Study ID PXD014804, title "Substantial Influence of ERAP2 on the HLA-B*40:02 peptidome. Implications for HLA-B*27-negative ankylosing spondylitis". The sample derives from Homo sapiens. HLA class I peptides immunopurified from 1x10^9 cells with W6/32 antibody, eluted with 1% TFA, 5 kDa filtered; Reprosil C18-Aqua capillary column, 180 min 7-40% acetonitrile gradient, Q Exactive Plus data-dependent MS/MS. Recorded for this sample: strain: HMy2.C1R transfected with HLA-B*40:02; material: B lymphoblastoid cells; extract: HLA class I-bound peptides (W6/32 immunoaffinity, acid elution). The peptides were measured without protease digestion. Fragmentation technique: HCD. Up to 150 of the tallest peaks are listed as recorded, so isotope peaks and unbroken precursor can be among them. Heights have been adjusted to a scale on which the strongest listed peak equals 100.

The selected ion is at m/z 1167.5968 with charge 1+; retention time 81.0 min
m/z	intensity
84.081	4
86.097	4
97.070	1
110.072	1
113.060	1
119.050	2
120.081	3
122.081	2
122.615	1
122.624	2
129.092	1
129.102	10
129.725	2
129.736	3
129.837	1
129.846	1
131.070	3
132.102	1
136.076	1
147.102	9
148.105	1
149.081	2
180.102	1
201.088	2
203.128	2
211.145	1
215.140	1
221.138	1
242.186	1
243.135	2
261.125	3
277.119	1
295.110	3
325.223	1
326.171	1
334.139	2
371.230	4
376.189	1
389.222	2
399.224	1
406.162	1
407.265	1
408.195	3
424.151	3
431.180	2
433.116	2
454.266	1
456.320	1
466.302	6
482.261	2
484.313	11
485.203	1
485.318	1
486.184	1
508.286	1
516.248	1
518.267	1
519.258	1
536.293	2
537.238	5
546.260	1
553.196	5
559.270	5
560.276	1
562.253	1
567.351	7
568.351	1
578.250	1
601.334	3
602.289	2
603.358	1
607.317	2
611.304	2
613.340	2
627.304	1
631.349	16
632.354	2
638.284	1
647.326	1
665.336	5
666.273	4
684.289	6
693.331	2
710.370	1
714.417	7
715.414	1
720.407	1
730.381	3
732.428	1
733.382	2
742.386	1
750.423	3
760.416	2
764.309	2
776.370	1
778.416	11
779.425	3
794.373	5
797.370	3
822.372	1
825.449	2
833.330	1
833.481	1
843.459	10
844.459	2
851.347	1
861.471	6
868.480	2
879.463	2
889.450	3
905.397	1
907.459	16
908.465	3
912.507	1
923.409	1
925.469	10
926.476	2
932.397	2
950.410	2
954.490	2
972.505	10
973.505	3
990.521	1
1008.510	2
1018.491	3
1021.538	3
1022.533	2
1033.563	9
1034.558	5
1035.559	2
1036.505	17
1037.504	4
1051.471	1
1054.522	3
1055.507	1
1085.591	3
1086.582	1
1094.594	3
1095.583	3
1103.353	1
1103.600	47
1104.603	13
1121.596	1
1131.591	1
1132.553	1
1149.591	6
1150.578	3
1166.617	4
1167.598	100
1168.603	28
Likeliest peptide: LEKLM(+15.99)FEEL
Reliability: 99%
PTMs: oxidation on M5 | Molecular formula: C53H86N10O17S | Precursor error: +0.2 ppm | Share of listed intensity explained: 71% | Backbone bonds with an ion: 8 of 8 | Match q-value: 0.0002 | Observed mass: 1166.590 Da | Residues the ladder does not order: none
Ions assigned:
immonium K-NH3: 84.081
immonium L/I: 86.097
immonium F: 120.081
y1: 132.102
a2: 215.140
b2: 243.135
b3: 371.230
internal KLM(+15.99): 389.222
internal FEE: 406.162
internal LM(+15.99)F: 408.195
internal M(+15.99)FE: 424.151
a4: 456.320
b4-H2O: 466.302
b4: 484.313
b4 isotope: 485.318
internal EKLM(+15.99): 518.267
internal KLM(+15.99)F: 536.293
internal LM(+15.99)FE: 537.238
internal M(+15.99)FEE: 553.196
b5-CH4SO: 567.351
b5-CH4SO isotope: 568.351
a5: 603.358
b5-H2O: 613.340
b5: 631.349
b5 isotope: 632.354
y5-H2O: 666.273
y5: 684.289
b6-CH4SO: 714.417
b6-CH4SO isotope: 715.414
y6-CH4SO: 733.382
a6: 750.423
b6-H2O: 760.416
b6: 778.416
b6 isotope: 779.425
y6: 797.370
b7-CH4SO: 843.459
b7-CH4SO isotope: 844.459
y7-CH4SO: 861.471
a7: 879.463
b7-H2O: 889.450
b7: 907.459
b7 isotope: 908.465
y7: 925.469
y7 isotope: 926.476
b8-CH4SO: 972.505
b8-CH4SO isotope: 973.505
y8-CH4SO: 990.521
a8: 1008.510
b8-H2O: 1018.491
b8: 1036.505
b8 isotope: 1037.504
y8: 1054.522
precursor-CH4SO: 1103.600
precursor-CH4SO isotope: 1104.603
precursor-H2O: 1149.591
precursor-NH3: 1150.578
precursor: 1167.598
precursor isotope: 1168.603